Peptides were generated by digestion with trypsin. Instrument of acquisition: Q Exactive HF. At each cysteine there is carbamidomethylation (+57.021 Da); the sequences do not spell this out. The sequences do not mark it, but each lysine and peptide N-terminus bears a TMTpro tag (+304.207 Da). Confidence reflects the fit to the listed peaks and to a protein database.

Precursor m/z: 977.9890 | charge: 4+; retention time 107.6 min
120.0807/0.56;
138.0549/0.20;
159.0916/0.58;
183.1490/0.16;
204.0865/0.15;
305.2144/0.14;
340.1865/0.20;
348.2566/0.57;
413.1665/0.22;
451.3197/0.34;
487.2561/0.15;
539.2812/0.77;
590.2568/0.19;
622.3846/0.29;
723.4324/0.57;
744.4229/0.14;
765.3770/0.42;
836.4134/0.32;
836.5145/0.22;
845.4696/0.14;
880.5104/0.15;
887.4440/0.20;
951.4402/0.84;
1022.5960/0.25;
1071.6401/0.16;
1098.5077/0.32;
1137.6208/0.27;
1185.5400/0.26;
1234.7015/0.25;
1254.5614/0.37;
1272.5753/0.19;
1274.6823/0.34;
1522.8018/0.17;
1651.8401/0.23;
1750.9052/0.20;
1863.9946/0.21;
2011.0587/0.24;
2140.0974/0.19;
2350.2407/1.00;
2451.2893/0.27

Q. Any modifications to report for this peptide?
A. Affirmative: oxidation on M2.

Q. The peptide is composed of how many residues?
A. It contains 28 residues.

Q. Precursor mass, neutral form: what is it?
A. The expression (m/z − 1.00728) × 4 evaluates to 3907.927 Da.

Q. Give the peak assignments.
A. imm. F 120.0807, imm. W 159.0916, tag ion 305.2144, int. PLE 340.1865, int. PEAD 413.1665, y1 451.3197, int. PLEF 487.2561, b2 539.2812, y3 622.3846, y4 723.4324, b4 765.3770, b5 836.4134, y5 836.5145, b6-CH4SO 887.4440, b6 951.4402, y6 1022.5960, b7 1098.5077, y7 1137.6208, b8 1185.5400, b9-H2O 1254.5614, b9 1272.5753, y8 1274.6823, y10 1522.8018, y11 1651.8401, y12 1750.9052, y13 1863.9946, y14 2011.0587, y15 2140.0974, y17 2350.2407, y18 2451.2893

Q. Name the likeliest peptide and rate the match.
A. SM[+15.9949]PEADFSSWTPLEFLVETFHDWITGNK - very high, 99%

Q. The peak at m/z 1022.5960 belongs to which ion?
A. m/z 1022.5960 is identified as y6, representing the last 6 residues (WITGNK), charge 1+.

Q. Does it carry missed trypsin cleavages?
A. No missed sites.

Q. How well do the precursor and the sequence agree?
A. The calculated value is m/z 977.9889, and the resulting error is +0.1 ppm.

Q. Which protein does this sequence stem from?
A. Dihydropteridine reductase (Qdpr, P11348), residues 190 to 217.